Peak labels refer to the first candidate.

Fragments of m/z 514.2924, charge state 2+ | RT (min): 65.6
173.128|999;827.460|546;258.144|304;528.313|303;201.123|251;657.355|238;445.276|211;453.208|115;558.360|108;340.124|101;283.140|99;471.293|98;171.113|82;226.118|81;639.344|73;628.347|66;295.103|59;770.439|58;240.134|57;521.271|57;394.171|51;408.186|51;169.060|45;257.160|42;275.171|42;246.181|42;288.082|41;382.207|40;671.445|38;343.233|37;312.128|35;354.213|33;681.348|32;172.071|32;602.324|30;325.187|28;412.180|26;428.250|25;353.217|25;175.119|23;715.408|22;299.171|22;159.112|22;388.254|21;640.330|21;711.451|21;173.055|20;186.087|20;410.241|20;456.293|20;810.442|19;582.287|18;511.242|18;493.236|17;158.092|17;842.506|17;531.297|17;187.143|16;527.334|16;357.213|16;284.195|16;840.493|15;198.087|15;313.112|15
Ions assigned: 171.113 is internal-LG; 173.128 is a2+; 201.123 is b2+; 226.118 is internal-PQ; 240.134 is b3-H2O+; 246.181 is y2+; 258.144 is b3+; 283.140 is internal-GPQ; 284.195 is internal-LGL; 325.187 is internal-PQV; 353.217 is b4-H2O+; 357.213 is y3-NH3+; 382.207 is internal-GPQV; 412.180 is internal-EGPQ; 471.293 is y4+; 528.313 is y5+; 639.344 is y6-H2O+; 640.330 is y6-NH3+; 657.355 is y6+; 770.439 is y7+; 810.442 is y8-NH3+; 827.460 is y8+
ID: SLGLEGPQVK
Posterior probability: 0.99
Alternatives: none
Modified residues: none | Molecular formula: C45H78N12O15 | Monoisotopic mass: 1026.5710 Da | From protein: Succinate--CoA ligase [ADP-forming] subunit beta (sucC, Q5LXC4) | Location: 176-185 | Taxon: Ruegeria pomeroyi | Observed mass: 1026.570 Da | Cleavage: one end was not made by the enzyme

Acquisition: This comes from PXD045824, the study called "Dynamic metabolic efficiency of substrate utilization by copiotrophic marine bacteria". The study covers Alteromonas macleodii and Ruegeria pomeroyi DSS-3. Experimental condition: strain: DSS-3; material: cells; medium: acetate. Digest: trypsin. Which instrument? Orbitrap Fusion.